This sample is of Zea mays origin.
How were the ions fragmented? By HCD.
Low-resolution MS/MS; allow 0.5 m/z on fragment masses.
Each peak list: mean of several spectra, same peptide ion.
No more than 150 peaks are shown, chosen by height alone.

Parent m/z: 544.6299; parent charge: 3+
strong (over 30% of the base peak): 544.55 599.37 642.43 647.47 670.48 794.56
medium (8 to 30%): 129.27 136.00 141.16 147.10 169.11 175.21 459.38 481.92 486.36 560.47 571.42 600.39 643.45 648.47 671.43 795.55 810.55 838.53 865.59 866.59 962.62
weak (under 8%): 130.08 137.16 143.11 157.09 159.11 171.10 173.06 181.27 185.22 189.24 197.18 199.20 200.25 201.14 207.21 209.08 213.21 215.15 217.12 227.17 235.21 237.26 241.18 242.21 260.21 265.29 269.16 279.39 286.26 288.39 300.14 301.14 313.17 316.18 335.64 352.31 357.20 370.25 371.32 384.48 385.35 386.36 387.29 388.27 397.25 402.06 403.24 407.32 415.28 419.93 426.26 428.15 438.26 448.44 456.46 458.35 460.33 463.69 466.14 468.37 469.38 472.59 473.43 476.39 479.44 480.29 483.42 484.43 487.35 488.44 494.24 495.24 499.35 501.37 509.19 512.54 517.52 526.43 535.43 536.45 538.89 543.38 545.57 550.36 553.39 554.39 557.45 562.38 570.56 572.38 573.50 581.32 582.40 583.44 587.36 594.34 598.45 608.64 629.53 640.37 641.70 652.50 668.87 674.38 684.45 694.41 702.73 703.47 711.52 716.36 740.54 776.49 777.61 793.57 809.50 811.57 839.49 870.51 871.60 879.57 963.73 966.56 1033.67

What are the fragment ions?
147.10 -> y1 +K, 459.38 -> y4 +AQL, 560.47 -> y5 +T, 647.47 -> y6 +S, 794.56 -> y7 +F, 865.59 -> y8 +A, 962.62 -> y9 +P, 481.92 -> y9 2+, 1033.67 -> y10 +A, 286.26 -> b2 +RE, 415.28 -> b3 +E, 486.36 -> b4 +A, 599.37 -> b5 +L, 670.48 -> b6 +A, 838.53 -> b8 +PA, 387.29 -> a3, 571.42 -> a5, 642.43 -> a6, 810.55 -> a8, 129.27 -> a1 or y1-H2O, 460.33 -> y4 isotope, 487.35 -> b4 isotope, 600.39 -> b5 isotope, 648.47 -> y6 isotope, 671.43 -> b6 isotope, 795.55 -> y7 isotope, 839.49 -> b8 isotope, 866.59 -> y8 isotope, 963.73 -> y9 isotope

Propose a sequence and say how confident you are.
REEALAPAFSTAQLK [near certain, 99%]